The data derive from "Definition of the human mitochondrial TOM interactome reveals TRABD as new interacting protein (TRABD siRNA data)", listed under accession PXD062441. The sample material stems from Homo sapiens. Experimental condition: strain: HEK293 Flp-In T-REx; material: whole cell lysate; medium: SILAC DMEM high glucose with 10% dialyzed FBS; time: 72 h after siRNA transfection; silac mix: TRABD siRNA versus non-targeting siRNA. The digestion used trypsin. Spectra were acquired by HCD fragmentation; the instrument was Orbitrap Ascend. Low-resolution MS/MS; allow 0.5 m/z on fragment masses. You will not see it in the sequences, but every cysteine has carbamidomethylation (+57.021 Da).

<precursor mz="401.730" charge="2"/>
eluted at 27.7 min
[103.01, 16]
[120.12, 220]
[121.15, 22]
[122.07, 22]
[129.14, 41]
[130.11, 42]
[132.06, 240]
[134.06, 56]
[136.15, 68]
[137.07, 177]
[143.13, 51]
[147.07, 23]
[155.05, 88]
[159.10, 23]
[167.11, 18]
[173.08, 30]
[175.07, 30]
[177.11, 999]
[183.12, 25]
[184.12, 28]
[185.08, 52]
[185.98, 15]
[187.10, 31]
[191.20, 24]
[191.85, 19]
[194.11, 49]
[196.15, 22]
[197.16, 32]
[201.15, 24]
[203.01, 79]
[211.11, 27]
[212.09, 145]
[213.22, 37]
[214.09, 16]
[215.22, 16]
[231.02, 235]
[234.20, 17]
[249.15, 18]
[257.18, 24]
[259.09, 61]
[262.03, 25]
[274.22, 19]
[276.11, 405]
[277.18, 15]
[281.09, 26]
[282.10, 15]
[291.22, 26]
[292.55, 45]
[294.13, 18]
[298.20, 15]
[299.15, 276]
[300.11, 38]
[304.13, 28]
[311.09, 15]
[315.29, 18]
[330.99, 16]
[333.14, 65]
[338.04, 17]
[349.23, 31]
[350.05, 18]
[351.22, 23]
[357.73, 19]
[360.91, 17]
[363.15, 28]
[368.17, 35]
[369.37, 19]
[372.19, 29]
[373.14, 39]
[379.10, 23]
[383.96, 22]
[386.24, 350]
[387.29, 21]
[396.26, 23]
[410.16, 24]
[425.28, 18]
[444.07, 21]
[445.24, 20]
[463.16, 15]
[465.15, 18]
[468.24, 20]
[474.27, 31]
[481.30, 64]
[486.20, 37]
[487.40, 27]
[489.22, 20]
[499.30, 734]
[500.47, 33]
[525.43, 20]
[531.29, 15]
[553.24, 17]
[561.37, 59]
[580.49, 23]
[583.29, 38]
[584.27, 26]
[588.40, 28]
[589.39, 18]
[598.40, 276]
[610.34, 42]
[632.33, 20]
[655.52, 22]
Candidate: FGVLGSSK(+8) (secure, 99%)
Modifications: a heavy SILAC label on K8
Elemental formula: C30[13C]6H59N7[15N]2O11
Calculated monoisotopic mass: 801.4476 Da
Intensity explained: 50%
Bond coverage: 6 of 7
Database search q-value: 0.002
Identified fragments:
137.07 → y1-18
155.05 → y1
177.11 → a2
187.10 → b2-18
276.11 → a3
304.13 → b3
386.24 → y4
387.29 → y4+i
474.27 → b5
481.30 → y5-18
499.30 → y5
500.47 → y5+i
561.37 → b6
598.40 → y6